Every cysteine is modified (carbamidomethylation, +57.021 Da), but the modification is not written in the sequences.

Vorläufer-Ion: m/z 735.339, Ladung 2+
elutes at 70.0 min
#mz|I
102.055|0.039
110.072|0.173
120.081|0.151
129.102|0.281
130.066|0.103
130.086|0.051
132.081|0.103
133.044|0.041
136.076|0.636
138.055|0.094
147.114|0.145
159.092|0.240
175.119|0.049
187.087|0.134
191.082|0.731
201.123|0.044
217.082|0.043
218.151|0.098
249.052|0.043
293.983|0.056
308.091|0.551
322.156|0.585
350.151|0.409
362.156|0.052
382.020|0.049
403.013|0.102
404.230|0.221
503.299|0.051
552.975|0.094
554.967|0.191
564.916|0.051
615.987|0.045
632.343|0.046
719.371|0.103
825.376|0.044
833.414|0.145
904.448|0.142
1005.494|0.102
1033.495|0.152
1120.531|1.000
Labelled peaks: 147.114 [y1+ +K], 218.151 [y2+ +A], 404.230 [y3+ +W], 503.299 [y4+ +V], 632.343 [y5+ +E], 719.371 [y6+ +S], 833.414 [y7+ +N], 904.448 [y8+ +A], 1033.495 [y9+ +E], 1120.531 [y10+ +S], 350.151 [b2+ +YW], 129.102 [y1-H2O+], 130.086 [y1-NH3+], 201.123 [y2-NH3+], 322.156 [a2+], 217.082 [int SE], 102.055 [E immonium], 136.076 [Y immonium], 159.092 [W immonium]
Top candidate: YWSEANSEVWAK
Match confidence: 99%
PTMs: none
Elemental formula: C68H92N16O21
Calculated mass: 1468.6623 Da
Backbone bonds with an ion: 10 of 11
Protein match: Chitin-binding type-2 domain-containing protein (8038184, B7QA57)
Measured neutral mass: 1468.663 Da
Residues the ladder does not order: Y1-W2

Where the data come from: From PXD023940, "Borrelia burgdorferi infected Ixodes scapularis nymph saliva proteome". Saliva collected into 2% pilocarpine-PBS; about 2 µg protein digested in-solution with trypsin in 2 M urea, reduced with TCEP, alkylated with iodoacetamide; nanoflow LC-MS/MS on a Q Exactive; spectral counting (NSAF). Sample conditions: organism: Ixodes scapularis; material: saliva. Digested with trypsin. Acquisition was done on Q Exactive.